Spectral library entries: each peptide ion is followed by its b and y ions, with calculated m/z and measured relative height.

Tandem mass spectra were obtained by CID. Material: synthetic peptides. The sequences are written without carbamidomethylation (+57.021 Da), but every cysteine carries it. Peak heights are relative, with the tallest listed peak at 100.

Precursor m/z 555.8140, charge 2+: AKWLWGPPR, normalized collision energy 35
175.119 Th / 4 "y1"; 200.139 Th / 15 "b2"; 213.627 Th / 1 "y4(2+)"; 250.155 Th / 1 "b4(2+)"; 272.172 Th / 5 "y2"
306.666 Th / 1 "y5(2+)"; 343.195 Th / 3 "b5(2+)"; 363.208 Th / 1 "y6(2+)"; 369.224 Th / 36 "y3"; 386.219 Th / 22 "b3"
420.232 Th / 2 "b7(2+)"; 426.246 Th / 77 "y4"; 456.248 Th / 16 "y7(2+)"; 499.303 Th / 35 "b4"; 520.295 Th / 23 "y8(2+)"
612.325 Th / 85 "y5"; 685.382 Th / 34 "b5"; 725.409 Th / 57 "y6"; 742.404 Th / 22 "b6"; 839.456 Th / 2 "b7"
911.489 Th / 100 "y7"; 936.509 Th / 3 "b8"; 1039.584 Th / 1 "y8"

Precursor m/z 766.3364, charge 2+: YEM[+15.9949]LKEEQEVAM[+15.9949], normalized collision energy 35
237.090 Th / 22 "y2"; 293.113 Th / 1 "b2"; 336.159 Th / 8 "y3"; 440.149 Th / 6 "b3"; 465.201 Th / 8 "y4"
470.210 Th / 1 "b7(2+)"; 490.224 Th / 1 "y8(2+)"; 534.239 Th / 1 "b8(2+)"; 546.766 Th / 1 "y9(2+)"; 553.233 Th / 9 "b4"
593.260 Th / 11 "y5"; 598.761 Th / 11 "b9(2+)"; 620.283 Th / 5 "y10(2+)"; 648.295 Th / 18 "b10(2+)"; 681.328 Th / 9 "b5"
683.813 Th / 22 "b11(2+)"; 722.303 Th / 5 "y6"; 810.370 Th / 8 "b6"; 851.345 Th / 10 "y7"; 939.413 Th / 19 "b7"
979.440 Th / 9 "y8"; 1067.471 Th / 23 "b8"; 1092.524 Th / 5 "y9"; 1196.514 Th / 26 "b9"; 1239.560 Th / 4 "y10"
1295.582 Th / 100 "b10"; 1366.620 Th / 46 "b11"; 1368.602 Th / 2 "y11"

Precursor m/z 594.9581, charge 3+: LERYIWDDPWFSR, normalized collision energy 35
175.119 Th / 1 "y1"; 205.113 Th / 1 "y3(2+)"; 243.134 Th / 4 "b2"; 262.151 Th / 8 "y2"; 298.153 Th / 2 "y4(2+)"
338.195 Th / 3 "b5(2+)"; 346.679 Th / 100 "y5(2+)"; 399.235 Th / 5 "b3"; 404.193 Th / 25 "y6(2+)"; 409.219 Th / 38 "y3"
431.235 Th / 31 "b6(2+)"; 461.706 Th / 3 "y7(2+)"; 488.748 Th / 33 "b7(2+)"; 546.261 Th / 87 "b8(2+)"; 554.746 Th / 24 "y8(2+)"
562.298 Th / 6 "b4"; 595.299 Th / 1 "y4"; 611.288 Th / 1 "y9(2+)"; 675.382 Th / 34 "b5"; 687.828 Th / 13 "b10(2+)"
692.352 Th / 81 "y5"; 761.362 Th / 7 "b11(2+)"; 770.870 Th / 8 "y11(2+)"; 804.878 Th / 1 "b12(2+)"; 807.378 Th / 26 "y6"
835.392 Th / 2 "y12(2+)"; 861.462 Th / 9 "b6"; 922.405 Th / 24 "y7"; 976.489 Th / 12 "b7"; 1091.516 Th / 35 "b8"
1108.485 Th / 4 "y8"; 1188.568 Th / 1 "b9"; 1374.648 Th / 1 "b10"

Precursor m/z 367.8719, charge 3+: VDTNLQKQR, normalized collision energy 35
152.092 Th / 1 "y2(2+)"; 175.119 Th / 1 "y1"; 215.103 Th / 11 "b2"; 216.140 Th / 1 "y3(2+)"; 303.178 Th / 1 "y2"
316.150 Th / 1 "b3"; 336.711 Th / 1 "y5(2+)"; 393.733 Th / 1 "y6(2+)"; 400.219 Th / 1 "b7(2+)"; 430.193 Th / 1 "b4"
431.272 Th / 1 "y3"; 444.257 Th / 57 "y7(2+)"; 501.770 Th / 100 "y8(2+)"; 543.277 Th / 1 "b5"; 559.331 Th / 1 "y4"
671.336 Th / 1 "b6"; 672.415 Th / 1 "y5"; 786.458 Th / 1 "y6"; 799.431 Th / 1 "b7"

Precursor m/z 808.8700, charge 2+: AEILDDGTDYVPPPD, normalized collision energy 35
231.098 Th / 2 "y2"; 314.171 Th / 1 "b3"; 328.150 Th / 12 "y3"; 425.203 Th / 87 "y4"; 427.255 Th / 3 "b4"
524.271 Th / 5 "y5"; 542.282 Th / 3 "b5"; 657.309 Th / 6 "b6"; 687.335 Th / 2 "y6"; 714.330 Th / 2 "b7"
802.362 Th / 1 "y7"; 815.378 Th / 1 "b8"; 903.409 Th / 1 "y8"; 930.405 Th / 1 "b9"; 960.431 Th / 4 "y9"
1075.458 Th / 6 "y10"; 1093.468 Th / 5 "b10"; 1190.485 Th / 4 "y11"; 1192.537 Th / 100 "b11"; 1289.590 Th / 3 "b12"
1303.569 Th / 2 "y12"; 1386.642 Th / 2 "b13"; 1416.653 Th / 1 "y13"; 1545.696 Th / 1 "y14"

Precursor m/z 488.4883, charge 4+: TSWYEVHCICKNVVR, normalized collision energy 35
137.597 Th / 1 "y2(2+)"; 175.119 Th / 1 "y1"; 187.132 Th / 1 "y3(2+)"; 189.087 Th / 5 "b2"; 205.803 Th / 1 "y5(3+)"
244.153 Th / 1 "y4(2+)"; 259.146 Th / 1 "y6(3+)"; 274.187 Th / 1 "y2"; 296.841 Th / 1 "y7(3+)"; 308.200 Th / 1 "y5(2+)"
350.185 Th / 1 "y8(3+)"; 373.256 Th / 1 "y3"; 375.166 Th / 1 "b3"; 388.216 Th / 1 "y6(2+)"; 395.871 Th / 1 "y9(3+)"
524.773 Th / 2 "y8(2+)"; 526.262 Th / 15 "y12(3+)"; 526.899 Th / 6 "b12(3+)"; 532.219 Th / 1 "b8(2+)"; 538.230 Th / 1 "b4"
588.761 Th / 100 "b9(2+)"; 593.303 Th / 2 "y9(2+)"; 615.394 Th / 1 "y5"; 617.299 Th / 14 "y14(3+)"; 642.837 Th / 1 "y10(2+)"
668.776 Th / 1 "b10(2+)"; 707.358 Th / 4 "y11(2+)"; 766.341 Th / 1 "b6"; 775.424 Th / 1 "y6"; 788.890 Th / 2 "y12(2+)"
789.845 Th / 1 "b12(2+)"; 888.508 Th / 1 "y7"; 1048.539 Th / 1 "y8"; 1176.514 Th / 1 "b9"; 1336.545 Th / 1 "b10"

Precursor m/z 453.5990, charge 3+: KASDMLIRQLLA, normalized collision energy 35
200.139 Th / 1 "b2"; 203.139 Th / 5 "y2"; 267.123 Th / 1 "b5(2+)"; 287.171 Th / 1 "b3"; 316.223 Th / 1 "y3"
323.665 Th / 1 "b6(2+)"; 357.237 Th / 1 "y6(2+)"; 380.207 Th / 1 "b7(2+)"; 402.198 Th / 1 "b4"; 413.779 Th / 1 "y7(2+)"
444.282 Th / 5 "y4"; 458.258 Th / 1 "b8(2+)"; 479.299 Th / 1 "y8(2+)"; 522.287 Th / 4 "b9(2+)"; 533.239 Th / 2 "b5"
578.829 Th / 44 "b10(2+)"; 600.383 Th / 2 "y5"; 635.371 Th / 100 "b11(2+)"; 646.323 Th / 1 "b6"; 713.467 Th / 1 "y6"
759.407 Th / 1 "b7"; 826.551 Th / 1 "y7"; 1072.618 Th / 1 "y9"